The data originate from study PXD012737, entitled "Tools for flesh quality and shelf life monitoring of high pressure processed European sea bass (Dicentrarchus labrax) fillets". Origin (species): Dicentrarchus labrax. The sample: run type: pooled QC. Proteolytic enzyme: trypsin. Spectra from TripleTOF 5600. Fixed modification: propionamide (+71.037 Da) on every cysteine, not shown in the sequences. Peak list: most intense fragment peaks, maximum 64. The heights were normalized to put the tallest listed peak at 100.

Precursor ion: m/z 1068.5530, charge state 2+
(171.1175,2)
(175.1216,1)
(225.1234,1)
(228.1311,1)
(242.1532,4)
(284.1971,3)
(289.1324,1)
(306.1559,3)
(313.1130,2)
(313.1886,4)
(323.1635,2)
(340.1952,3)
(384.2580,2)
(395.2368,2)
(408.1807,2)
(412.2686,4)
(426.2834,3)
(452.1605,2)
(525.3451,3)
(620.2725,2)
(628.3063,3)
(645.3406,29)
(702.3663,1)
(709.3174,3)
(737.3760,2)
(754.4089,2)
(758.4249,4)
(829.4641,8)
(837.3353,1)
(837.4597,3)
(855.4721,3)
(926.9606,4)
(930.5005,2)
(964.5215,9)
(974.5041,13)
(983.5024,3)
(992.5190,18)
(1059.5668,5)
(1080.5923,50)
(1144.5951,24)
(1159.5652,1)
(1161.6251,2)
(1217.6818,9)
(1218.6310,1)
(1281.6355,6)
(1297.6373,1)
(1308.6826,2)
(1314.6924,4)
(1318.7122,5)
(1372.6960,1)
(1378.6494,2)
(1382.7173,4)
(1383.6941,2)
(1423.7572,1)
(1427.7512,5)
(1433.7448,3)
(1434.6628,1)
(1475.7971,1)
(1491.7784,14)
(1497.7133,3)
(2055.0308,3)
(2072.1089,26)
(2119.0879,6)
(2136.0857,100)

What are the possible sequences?
- VAIQLNDTHPAM[Oxidation]AIPELMR	0.99

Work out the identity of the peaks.
175.1216 y1 +R, 306.1559 y2 +M, 645.3406 y5 +PEL, 758.4249 y6 +I, 829.4641 y7 +A, 1144.5951 y10 +PAM[Oxidation], 1281.6355 y11 +H, 1382.7173 y12 +T, 1497.7133 y13 +D, 926.9606 y16^2+ +QLN, 983.5024 y17^2+ +I, 284.1971 b3 +VAI, 525.3451 b5 +QL, 754.4089 b7 +ND, 855.4721 b8 +T, 992.5190 b9 +H, 1491.7784 b14, 289.1324 y2-NH3, 628.3063 y5-NH3, 1080.5923 y10-CH4SO, 395.2368 b4-NH3, 737.3760 b7-NH3, 837.4597 b8-H2O, 974.5041 b9-H2O, 1314.6924 b13-CH4SO, 964.5215 a9, 313.1886 internal AIQ